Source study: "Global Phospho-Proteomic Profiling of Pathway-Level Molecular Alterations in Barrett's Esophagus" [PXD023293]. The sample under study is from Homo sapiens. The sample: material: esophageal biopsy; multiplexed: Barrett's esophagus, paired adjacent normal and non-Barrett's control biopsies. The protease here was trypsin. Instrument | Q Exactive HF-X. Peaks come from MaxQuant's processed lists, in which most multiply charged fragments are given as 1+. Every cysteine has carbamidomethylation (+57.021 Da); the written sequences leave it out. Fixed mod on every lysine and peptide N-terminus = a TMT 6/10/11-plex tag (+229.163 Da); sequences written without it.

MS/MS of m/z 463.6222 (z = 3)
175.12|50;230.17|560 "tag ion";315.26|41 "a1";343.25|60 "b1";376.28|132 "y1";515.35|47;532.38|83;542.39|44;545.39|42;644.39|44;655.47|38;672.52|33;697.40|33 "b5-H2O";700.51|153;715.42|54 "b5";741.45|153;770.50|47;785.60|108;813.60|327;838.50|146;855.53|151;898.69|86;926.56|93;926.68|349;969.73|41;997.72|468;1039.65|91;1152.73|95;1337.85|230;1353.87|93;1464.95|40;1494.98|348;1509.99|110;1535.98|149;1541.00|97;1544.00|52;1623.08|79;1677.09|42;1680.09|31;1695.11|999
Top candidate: LSVGEAVQK (high)
Theoretical neutral mass: 1387.8441 Da
Mass error: +0.5 ppm
Cleavages seen: 3 of 8
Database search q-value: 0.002
Source protein: Envoplakin (EVPL, Q92817)
Protein positions: 1915-1923
Taxon: Homo sapiens